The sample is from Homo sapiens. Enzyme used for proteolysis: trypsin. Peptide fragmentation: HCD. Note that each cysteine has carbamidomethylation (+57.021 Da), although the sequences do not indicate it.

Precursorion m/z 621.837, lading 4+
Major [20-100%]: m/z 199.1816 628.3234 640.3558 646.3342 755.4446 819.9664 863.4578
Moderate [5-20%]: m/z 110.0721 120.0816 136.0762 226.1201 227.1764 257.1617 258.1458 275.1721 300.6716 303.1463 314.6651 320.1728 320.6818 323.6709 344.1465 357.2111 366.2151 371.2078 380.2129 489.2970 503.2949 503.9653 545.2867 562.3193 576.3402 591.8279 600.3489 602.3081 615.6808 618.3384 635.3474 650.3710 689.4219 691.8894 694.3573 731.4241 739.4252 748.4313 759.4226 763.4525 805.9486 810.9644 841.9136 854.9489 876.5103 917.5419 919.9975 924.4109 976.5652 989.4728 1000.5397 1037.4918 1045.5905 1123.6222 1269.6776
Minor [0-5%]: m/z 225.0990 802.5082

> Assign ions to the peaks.
y2 at 275.1721, y5 at 576.3402, y6 at 689.4219, y7 at 802.5082, y8 at 917.5419, y9 at 1045.5905, y10++ at 591.8279, y11 at 1269.6776, y11++ at 635.3474, y12++ at 691.8894, y13++ at 748.4313, y14++ at 805.9486, y15++ at 863.4578, y16++ at 919.9975, b2 at 320.1728, b4 at 545.2867, b5 at 646.3342, b5++ at 323.6709, b6 at 759.4226, b6++ at 380.2129, b8 at 989.4728, b14++ at 841.9136, y2-H2O at 257.1617, y2-NH3 at 258.1458, y13-H2O++ at 739.4252, y15-NH3++ at 854.9489, b2-NH3 at 303.1463, b5-H2O at 628.3234, b5-H2O++ at 314.6651, b6-H2O++ at 371.2078, a5 at 618.3384, a6 at 731.4241, int(LI-CO) at 199.1816, int(SH) at 225.0990, int(PQ) at 226.1201, int(LI) at 227.1764, int(LN[+0.9840]D) at 344.1465, imm. H at 110.0721, imm. Y at 136.0762

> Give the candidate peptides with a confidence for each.
  YRPQTLN[+0.9840]DLISHQDILSTIQK (0.99)